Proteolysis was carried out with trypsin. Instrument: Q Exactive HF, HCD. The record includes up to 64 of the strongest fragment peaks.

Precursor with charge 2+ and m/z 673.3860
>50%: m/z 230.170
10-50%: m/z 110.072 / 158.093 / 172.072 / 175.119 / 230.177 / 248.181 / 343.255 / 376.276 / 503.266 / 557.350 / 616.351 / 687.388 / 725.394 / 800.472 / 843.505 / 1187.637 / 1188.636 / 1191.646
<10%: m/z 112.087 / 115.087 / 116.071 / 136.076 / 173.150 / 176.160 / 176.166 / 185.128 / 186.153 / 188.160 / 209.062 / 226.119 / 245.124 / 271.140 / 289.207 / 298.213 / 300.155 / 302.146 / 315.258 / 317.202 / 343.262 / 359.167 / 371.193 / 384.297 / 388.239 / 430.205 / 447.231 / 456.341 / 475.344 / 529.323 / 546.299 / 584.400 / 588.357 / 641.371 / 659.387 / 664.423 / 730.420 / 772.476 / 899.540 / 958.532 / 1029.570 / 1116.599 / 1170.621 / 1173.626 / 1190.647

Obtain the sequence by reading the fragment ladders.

The precursor appears at m/z 673.3860 with charge 2+; its neutral mass is 1344.757 Da.

For the y series, read from the C-terminus and start from water plus a proton (19.018):
y1 175.119: +156.101 = R
y? 447.231: +272.112 = an unresolved gap
y? 546.299: +99.068 = V
y? 659.387: +113.088 = L/I
y? 730.420: +71.033 = A
y? 843.505: +113.085 = L/I
y? 958.532: +115.027 = D
y? 1029.570: +71.038 = A
The whole peptide (MH+) lies 316.19 above the last y ion, matching S with the terminal +229.16

b series, reading in from the N-terminus, initial value a proton (1.007):
b1 317.202: +316.195 = S with the terminal +229.16
b2 388.239: +71.037 = A
b3 503.266: +115.027 = D
b4 616.351: +113.085 = L/I
b5 687.388: +71.037 = A
b6 800.472: +113.084 = L/I
b7 899.540: +99.068 = V

Partial sequence: [+229.1629]-SADLALV[gap 272.112]R. L stands for leucine or isoleucine, which have the same mass.

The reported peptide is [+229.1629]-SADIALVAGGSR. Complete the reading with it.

272.112: AGGS, 272.112 by calculation
Calculated mass 1344.756 Da; observed 1344.757 Da.

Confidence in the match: very high
Ion assignments: 175.119 is y1 | 447.231 is y5 | 546.299 is y6 | 659.387 is y7 | 730.420 is y8 | 843.505 is y9 | 958.532 is y10 | 1029.570 is y11 | 317.202 is b1 | 388.239 is b2 | 503.266 is b3 | 616.351 is b4 | 687.388 is b5 | 800.472 is b6 | 899.540 is b7 | 158.093 is y1-NH3 | 245.124 is y2-NH3 | 302.146 is y3-NH3 | 359.167 is y4-NH3 | 430.205 is y5-NH3 | 641.371 is y7-H2O | 289.207 is a1 | 588.357 is a4 | 772.476 is a6 | 298.213 is int(IAL) | 300.155 is int(ADI) | 371.193 is int(ADIA) | 112.087 is immonium R-NH3 | 230.170 is cleaved tag